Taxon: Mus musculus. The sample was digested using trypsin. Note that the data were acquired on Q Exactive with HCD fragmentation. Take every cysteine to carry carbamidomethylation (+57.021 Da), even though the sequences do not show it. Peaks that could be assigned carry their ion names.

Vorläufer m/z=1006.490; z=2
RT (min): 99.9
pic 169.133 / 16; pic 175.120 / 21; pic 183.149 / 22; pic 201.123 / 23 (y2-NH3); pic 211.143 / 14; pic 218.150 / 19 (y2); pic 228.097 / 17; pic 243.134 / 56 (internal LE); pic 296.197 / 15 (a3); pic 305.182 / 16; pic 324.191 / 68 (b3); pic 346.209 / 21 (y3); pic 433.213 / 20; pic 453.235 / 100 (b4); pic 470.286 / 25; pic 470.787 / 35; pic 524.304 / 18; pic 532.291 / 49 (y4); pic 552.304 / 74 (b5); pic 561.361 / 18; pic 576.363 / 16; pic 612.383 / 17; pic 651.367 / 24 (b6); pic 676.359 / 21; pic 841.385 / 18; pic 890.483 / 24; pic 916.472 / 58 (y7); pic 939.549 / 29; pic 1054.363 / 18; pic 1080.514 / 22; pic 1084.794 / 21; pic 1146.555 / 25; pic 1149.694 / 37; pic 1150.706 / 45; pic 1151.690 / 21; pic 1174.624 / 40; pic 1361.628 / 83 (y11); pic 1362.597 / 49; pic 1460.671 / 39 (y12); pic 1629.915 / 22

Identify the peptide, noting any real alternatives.
[Gln->pyro-Glu]-QVLEVVSQDDPTWWQAK
Confidence: confident
Lower-ranked matches: none close

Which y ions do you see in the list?
y2, y3, y4, y7, y11 and y12.